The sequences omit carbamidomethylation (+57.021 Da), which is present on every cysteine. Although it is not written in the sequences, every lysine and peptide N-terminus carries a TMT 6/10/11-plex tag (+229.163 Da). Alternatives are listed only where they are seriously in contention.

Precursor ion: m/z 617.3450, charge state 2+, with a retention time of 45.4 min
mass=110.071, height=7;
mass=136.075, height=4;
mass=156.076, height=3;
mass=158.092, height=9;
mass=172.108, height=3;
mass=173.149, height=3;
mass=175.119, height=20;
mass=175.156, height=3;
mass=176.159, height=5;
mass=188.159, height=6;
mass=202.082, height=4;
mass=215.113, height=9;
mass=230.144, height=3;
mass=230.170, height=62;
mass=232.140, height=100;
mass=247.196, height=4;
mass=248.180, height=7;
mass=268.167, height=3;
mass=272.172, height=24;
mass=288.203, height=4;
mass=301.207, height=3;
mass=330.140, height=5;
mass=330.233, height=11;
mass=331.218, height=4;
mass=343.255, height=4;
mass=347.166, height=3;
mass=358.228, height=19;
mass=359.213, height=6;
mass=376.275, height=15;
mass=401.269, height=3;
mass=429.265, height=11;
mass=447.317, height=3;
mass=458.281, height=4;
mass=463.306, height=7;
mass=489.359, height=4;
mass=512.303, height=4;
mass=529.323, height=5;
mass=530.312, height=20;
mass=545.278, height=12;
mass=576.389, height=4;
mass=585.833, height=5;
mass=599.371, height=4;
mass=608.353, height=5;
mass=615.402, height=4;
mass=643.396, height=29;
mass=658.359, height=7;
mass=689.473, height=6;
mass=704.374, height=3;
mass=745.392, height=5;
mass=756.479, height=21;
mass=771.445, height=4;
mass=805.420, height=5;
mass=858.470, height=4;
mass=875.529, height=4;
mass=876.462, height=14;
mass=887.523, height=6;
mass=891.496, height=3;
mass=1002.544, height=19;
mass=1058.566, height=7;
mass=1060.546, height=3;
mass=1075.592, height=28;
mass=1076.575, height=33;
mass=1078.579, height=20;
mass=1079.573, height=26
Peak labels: 158.092 y1-NH3+; 175.119 y1+; 215.113 y2-NH3+; 230.170 intact tag; 232.140 y2+; 330.140 y3-NH3+; 330.233 a1+; 347.166 y3+; 358.228 b1+; 401.269 a2+; 429.265 b2+; 512.303 b3-H2O+; 530.312 b3+; 615.402 a4+; 643.396 b4+; 704.374 y6+; 756.479 b5+; 805.420 y7+; 876.462 y8+; 887.523 b6+; 1002.544 b7+
Likeliest peptide: QATLLMDGR [0.99]
Calculated monoisotopic mass: 1232.6750 Da | Matched intensity: 54% | Backbone bonds with an ion: 8 of 8 | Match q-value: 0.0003 | Termini: one end was not made by the enzyme

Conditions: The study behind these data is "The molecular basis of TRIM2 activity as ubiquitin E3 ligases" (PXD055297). Species in the dataset: Homo sapiens and Mus musculus. Sample details: method: TMT isobaric labelling, high pH reversed-phase fractionation, nanoLC-MS/MS DDA; fraction: fraction 10. Digestion enzyme: trypsin. The data were collected using HCD fragmentation.